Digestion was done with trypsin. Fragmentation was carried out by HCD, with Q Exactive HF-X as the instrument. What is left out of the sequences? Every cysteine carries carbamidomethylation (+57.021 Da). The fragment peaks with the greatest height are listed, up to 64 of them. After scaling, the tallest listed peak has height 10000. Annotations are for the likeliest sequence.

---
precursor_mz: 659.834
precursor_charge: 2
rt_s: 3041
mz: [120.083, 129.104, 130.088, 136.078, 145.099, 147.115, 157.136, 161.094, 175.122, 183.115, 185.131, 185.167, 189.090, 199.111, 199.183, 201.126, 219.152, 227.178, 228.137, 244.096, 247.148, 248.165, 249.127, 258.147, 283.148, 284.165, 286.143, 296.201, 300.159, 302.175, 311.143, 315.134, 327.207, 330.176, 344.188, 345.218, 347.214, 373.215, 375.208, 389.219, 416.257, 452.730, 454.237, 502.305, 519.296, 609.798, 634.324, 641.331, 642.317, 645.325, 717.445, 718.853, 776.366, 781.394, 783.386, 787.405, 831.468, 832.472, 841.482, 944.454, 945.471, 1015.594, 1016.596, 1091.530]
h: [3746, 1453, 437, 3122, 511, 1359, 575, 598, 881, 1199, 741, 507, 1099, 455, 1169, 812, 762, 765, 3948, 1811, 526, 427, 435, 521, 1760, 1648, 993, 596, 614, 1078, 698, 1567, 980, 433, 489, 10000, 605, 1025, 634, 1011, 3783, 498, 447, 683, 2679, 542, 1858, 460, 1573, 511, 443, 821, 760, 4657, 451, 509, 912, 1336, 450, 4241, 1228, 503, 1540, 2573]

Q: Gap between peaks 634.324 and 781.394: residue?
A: For a gap of 147.070, the match is phenylalanine (F), with residue mass 147.068.

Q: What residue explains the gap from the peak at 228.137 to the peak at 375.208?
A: The observed gap, 147.071, agrees with the residue mass of phenylalanine (F), 147.068.

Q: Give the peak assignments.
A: y(1) 175.12, y(5) 519.30, y(6) 634.32, y(7) 781.39, y(8) 944.45, y(9) 1091.53, b(3) 228.14, b(4) 375.21, a(4) 347.21, immonium F 120.08, immonium Y 136.08

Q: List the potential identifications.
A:
* GAVFYFDGTSVR, 0.99

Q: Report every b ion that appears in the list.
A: b3 and b4.

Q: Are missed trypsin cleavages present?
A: None were missed.